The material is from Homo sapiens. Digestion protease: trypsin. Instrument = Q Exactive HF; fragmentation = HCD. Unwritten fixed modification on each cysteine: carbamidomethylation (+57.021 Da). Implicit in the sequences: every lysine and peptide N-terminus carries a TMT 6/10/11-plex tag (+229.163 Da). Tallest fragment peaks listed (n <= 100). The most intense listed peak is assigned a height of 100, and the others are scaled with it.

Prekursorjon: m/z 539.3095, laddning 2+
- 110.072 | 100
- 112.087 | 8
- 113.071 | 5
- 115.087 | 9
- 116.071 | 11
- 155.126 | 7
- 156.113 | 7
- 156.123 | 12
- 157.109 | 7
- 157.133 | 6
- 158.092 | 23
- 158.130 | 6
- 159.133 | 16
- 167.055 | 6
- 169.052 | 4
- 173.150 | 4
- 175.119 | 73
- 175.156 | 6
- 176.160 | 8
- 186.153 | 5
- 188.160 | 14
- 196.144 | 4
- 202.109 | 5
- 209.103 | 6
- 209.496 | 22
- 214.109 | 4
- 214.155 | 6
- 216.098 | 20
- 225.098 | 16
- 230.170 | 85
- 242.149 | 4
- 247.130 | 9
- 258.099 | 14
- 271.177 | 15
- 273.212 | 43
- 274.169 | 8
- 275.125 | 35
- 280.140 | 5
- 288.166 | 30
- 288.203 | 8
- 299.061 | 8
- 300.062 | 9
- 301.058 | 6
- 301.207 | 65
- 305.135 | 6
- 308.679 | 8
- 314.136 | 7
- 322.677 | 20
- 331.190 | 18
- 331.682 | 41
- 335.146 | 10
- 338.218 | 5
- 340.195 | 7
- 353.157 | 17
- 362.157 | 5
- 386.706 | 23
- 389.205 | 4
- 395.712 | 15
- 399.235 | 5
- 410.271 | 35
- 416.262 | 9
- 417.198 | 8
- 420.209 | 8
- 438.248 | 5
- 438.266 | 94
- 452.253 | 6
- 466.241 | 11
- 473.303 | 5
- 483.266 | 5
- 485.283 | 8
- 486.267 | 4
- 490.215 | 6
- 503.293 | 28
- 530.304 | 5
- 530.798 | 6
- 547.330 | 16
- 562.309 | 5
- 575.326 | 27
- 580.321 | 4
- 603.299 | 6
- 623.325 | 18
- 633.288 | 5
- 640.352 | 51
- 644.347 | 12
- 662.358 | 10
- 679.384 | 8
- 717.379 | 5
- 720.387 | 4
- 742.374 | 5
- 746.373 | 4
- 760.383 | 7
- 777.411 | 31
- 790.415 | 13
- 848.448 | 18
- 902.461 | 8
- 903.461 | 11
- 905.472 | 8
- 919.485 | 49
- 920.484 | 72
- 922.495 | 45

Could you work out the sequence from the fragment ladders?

In neutral form, the 2+ precursor at m/z 539.3095 has a mass of 1076.604 Da.

The y-ion series, read from the C-terminus, with a start of 19.018 (water plus a proton):
y1 175.119: +156.101 = R
y2 288.203: +113.084 = L/I
y3 416.262: +128.059 = Q
y4 503.293: +87.031 = S
y5 640.352: +137.059 = H
y6 777.411: +137.059 = H
From: last y ion; to: whole peptide (MH+); difference: 300.20 = A with the terminal +229.16

The b series goes from the N-terminus, and its starting value is a proton (1.007):
b1 301.207: +300.200 = A with the terminal +229.16
b2 438.266: +137.059 = H
b3 575.326: +137.060 = H
b4 662.358: +87.032 = S
b5 790.415: +128.057 = Q
Whole peptide (MH+, less water) minus the last b ion: 269.19 = maybe L/I + R; order not shown

Result: AHHSQLR, 1076.604 Da (calculated). The ladders do not distinguish L from I.

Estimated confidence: 0.99
Peak annotations: y1+ = 175.12; y2+ = 288.20; y3+ = 416.26; y4+ = 503.29; y5+ = 640.35; y6+ = 777.41; y6++ = 389.21; b1+ = 301.21; b2+ = 438.27; b3+ = 575.33; b4+ = 662.36; b4++ = 331.68; b5+ = 790.42; b5++ = 395.71; b6++ = 452.25; y1-H2O+ = 157.11; y1-NH3+ = 158.09; y2-NH3+ = 271.18; y3-NH3+ = 399.24; y4-H2O+ = 485.28; y4-NH3+ = 486.27; y5-NH3+ = 623.33; y6-NH3+ = 760.38; b4-H2O+ = 644.35; b4-H2O++ = 322.68; b5-H2O++ = 386.71; a1+ = 273.21; a2+ = 410.27; a3+ = 547.33; parent-H2O++ = 530.30; parent-NH3++ = 530.80; int. QL-CO = 214.16; int. SQ = 216.10; int. HS = 225.10; int. QL = 242.15; int. HH-CO = 247.13; int. HH = 275.13; int. HSQ-H2O = 335.15; int. HSQ = 353.16; int. HHS = 362.16; int. HSQL = 466.24; int. HHSQ = 490.22; imm(H) = 110.07; imm(R-NH3) = 112.09; whole tag = 230.17